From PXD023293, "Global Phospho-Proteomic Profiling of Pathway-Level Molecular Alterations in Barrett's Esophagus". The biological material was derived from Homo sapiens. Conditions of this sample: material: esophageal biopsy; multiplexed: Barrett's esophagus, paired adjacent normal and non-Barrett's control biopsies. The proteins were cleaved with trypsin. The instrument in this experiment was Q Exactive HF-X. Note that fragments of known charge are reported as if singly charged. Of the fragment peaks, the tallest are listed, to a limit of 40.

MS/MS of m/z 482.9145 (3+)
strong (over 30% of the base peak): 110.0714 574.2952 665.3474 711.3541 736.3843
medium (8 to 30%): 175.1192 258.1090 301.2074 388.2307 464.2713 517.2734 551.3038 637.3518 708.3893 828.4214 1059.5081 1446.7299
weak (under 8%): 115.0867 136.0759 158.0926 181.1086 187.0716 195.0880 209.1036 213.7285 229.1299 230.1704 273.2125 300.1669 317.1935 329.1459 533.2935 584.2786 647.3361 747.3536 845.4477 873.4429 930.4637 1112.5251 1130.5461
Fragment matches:
| m/z | ion |
|---|---|
| 175.1192 | y1 +R |
| 317.1935 | y3 +AA |
| 388.2307 | y4 +A |
| 517.2734 | y5 +E |
| 574.2952 | y6 +G |
| 711.3541 | y7 +H |
| 301.2074 | b1 +[+229.1629]-A |
| 464.2713 | b2 +Y |
| 551.3038 | b3 +S |
| 665.3474 | b4 +N |
| 736.3843 | b5 +A |
| 873.4429 | b6 +H |
| 930.4637 | b7 +G |
| 1059.5081 | b8 +E |
| 1130.5461 | b9 +A |
| 158.0926 | y1-NH3 |
| 229.1299 | y2-NH3 |
| 300.1669 | y3-NH3 |
| 533.2935 | b3-H2O |
| 647.3361 | b4-H2O |
| 1112.5251 | b9-H2O |
| 273.2125 | a1 |
| 637.3518 | a4 |
| 708.3893 | a5 |
| 845.4477 | a6 |
| 1446.7299 | parent |
| 181.1086 | internal-AH-CO |
| 187.0716 | internal-GE |
| 195.0880 | internal-HG |
| 209.1036 | internal-AH |
| 258.1090 | internal-GEA |
| 329.1459 | internal-GEAA |
| 110.0714 | imm. H |
| 136.0759 | imm. Y |
| 230.1704 | whole tag |
Candidates, best first:
- [+229.1629]-AYSNAHGEAAAR (confidence 99%)
Error: +0.2 ppm; Backbone bonds with an ion: 10 of 11; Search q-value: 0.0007; Protein match: Nesprin-2 (SYNE2, Q8WXH0)